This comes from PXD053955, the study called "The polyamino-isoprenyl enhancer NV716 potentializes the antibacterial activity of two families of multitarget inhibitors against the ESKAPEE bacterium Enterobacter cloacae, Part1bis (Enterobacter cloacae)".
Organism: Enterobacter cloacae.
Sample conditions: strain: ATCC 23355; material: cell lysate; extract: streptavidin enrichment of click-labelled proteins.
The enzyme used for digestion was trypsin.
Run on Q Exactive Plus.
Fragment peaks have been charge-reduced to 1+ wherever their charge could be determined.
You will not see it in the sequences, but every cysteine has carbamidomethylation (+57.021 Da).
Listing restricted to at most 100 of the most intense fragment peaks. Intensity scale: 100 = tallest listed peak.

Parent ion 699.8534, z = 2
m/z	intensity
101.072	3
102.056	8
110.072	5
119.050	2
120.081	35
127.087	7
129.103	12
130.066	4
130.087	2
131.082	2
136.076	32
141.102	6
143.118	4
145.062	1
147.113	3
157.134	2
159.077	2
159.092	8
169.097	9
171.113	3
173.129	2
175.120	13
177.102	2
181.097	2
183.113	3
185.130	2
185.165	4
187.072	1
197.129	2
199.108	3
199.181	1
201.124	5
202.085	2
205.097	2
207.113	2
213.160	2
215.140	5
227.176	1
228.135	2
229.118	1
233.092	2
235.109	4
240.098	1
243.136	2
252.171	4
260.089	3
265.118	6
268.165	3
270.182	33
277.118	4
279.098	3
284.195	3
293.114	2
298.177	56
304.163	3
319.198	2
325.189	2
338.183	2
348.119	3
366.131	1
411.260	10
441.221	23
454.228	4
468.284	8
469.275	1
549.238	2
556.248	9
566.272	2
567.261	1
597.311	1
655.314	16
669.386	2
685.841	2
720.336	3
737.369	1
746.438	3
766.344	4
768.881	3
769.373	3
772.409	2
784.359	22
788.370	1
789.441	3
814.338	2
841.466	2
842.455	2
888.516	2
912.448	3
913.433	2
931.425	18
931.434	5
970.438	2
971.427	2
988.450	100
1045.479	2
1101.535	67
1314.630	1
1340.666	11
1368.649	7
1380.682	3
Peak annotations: 175.120 -> y1, 304.163 -> y2, 441.221 -> y3, 556.248 -> y4, 655.314 -> y5, 784.359 -> y6, 931.425 -> y7, 988.450 -> y8, 1101.535 -> y9, 199.108 -> b2, 298.177 -> b3, 411.260 -> b4, 468.284 -> b5, 766.344 -> y6-H2O, 970.438 -> y8-H2O, 971.427 -> y8-NH3, 181.097 -> b2-H2O, 171.113 -> a2, 270.182 -> a3, 177.102 -> int GF-CO, 185.165 -> int VL-CO, 201.124 -> int EV-CO, 205.097 -> int GF, 213.160 -> int VL, 229.118 -> int EV, 277.118 -> int FE, 102.056 -> immonium E, 110.072 -> immonium H, 120.081 -> immonium F
Call: [Formyl]-LGVLGFEVDHER (0.90)
Formula: C62H95N17O20; Error: -1.2 ppm; Bond coverage: 10 of 11; Observed mass: 1397.692 Da; Order not fixed by the main ion series: L1-G2